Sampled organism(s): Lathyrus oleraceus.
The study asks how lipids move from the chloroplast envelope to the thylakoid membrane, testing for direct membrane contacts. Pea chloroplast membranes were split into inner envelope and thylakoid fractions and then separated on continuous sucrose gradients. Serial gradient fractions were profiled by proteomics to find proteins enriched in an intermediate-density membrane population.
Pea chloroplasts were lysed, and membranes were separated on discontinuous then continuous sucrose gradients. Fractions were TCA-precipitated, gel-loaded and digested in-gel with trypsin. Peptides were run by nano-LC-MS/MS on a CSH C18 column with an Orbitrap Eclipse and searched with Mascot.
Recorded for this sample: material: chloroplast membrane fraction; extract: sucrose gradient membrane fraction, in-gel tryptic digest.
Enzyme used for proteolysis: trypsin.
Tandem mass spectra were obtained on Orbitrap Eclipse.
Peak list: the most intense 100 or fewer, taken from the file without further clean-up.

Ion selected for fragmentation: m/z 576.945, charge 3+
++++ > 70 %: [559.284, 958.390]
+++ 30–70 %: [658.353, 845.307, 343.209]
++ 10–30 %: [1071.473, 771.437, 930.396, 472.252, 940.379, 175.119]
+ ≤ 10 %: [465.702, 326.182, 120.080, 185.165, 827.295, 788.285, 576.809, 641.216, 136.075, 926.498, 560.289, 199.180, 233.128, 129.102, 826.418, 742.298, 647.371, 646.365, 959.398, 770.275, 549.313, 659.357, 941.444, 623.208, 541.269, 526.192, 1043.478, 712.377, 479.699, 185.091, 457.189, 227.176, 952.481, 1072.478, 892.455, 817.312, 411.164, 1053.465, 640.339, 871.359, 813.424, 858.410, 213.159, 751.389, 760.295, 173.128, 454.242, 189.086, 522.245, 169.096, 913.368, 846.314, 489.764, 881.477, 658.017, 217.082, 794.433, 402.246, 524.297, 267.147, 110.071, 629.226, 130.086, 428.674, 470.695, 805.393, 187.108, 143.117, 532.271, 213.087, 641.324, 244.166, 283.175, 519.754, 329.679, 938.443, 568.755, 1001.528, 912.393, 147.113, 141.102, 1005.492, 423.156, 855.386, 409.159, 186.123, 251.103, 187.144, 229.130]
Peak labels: y1+ at 175.12 | y3+ at 343.21 | y4+ at 472.25 | y5+ at 559.28 | y6+ at 658.35 | y6++ at 329.68 | y7+ at 771.44 | b2+ at 217.08 | b4+ at 411.16 | b5+ at 526.19 | b6+ at 641.22 | b7+ at 788.29 | b8+ at 845.31 | b8++ at 423.16 | b9+ at 958.39 | b9++ at 479.70 | b10+ at 1071.47 | y2-NH3+ at 229.13 | y3-NH3+ at 326.18 | y4-H2O+ at 454.24 | y5-H2O+ at 541.27 | y6-H2O+ at 640.34 | y6-NH3+ at 641.32 | b6-H2O+ at 623.21 | b7-H2O+ at 770.28 | b8-H2O+ at 827.30 | b9-H2O+ at 940.38 | b9-H2O++ at 470.70 | b10-H2O+ at 1053.47 | a2+ at 189.09 | a7+ at 760.30 | a8+ at 817.31 | a9+ at 930.40 | a10+ at 1043.48 | int(PA-CO) at 141.10 | int(PA) at 169.10 | int(LV-CO) at 185.17 | int(VS) at 187.11 | int(LL-CO) at 199.18 | int(LV) at 213.16 | int(LL) at 227.18 | imm H at 110.07 | imm F at 120.08 | y5+ isotope at 560.29 | y6+ isotope at 659.36 | b8+ isotope at 846.31 | b9+ isotope at 959.40 | b10+ isotope at 1072.48
Best hit: SEGHDDFGLLVSEPAR (99%)
Mods: none
Monoisotopic mass: 1727.8115 Da
Intensity explained: 81%
Bond coverage: 12 of 15
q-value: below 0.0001
Observed mass: 1727.813 Da
Probable co-eluting peptide: DPDNYFNIR/2 at m/z 577.27, with b2+ at 213.09 | y3+ at 402.25 | y4+ at 549.31 | y5+ at 712.38 | y6+ at 826.42 | y7+ at 941.44